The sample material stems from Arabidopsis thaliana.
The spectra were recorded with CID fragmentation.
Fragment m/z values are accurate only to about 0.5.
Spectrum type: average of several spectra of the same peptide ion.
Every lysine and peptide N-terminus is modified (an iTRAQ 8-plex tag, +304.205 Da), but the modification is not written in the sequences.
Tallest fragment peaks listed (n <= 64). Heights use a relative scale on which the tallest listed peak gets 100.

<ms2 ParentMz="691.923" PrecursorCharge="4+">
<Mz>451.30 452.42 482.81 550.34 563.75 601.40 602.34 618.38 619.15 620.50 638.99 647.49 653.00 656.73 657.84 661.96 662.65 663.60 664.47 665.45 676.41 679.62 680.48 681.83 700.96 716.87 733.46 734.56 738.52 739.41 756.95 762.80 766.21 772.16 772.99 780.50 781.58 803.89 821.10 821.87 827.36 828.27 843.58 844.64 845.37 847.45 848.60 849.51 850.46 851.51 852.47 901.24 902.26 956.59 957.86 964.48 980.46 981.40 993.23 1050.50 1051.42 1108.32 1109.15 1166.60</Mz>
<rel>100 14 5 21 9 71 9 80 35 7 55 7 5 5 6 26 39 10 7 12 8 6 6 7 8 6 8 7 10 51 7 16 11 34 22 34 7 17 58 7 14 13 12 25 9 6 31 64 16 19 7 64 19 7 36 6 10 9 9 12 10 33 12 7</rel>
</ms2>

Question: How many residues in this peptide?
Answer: Residues: 17.

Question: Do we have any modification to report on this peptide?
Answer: No, nothing to report.

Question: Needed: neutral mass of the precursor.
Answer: It is 2763.663 Da, since (m/z − 1.00728) × 4 gives that value.

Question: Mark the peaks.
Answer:
451.30 → y1 +K
550.34 → y2 +V
665.45 → y3 +D
780.50 → y4 +D
851.51 → y5 +A
964.48 → y6 +I
482.81 → y6^2+
716.87 → y10^2+
618.38 → b6^2+
844.64 → b10^2+
901.24 → b11^2+ +I
957.86 → b12^2+ +I
993.23 → b13^2+ +A
1050.50 → b14^2+ +D
1108.32 → b15^2+ +D
647.49 → y3-18
452.42 → y1 13C
781.58 → y4 13C
852.47 → y5 13C

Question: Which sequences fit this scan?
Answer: {"ATVNIKPNLQIIADDVK": 0.99}

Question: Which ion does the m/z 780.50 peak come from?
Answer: The peak at m/z 780.50 is the ion y4, which here means the last 4 residues (DDVK), charge 1+.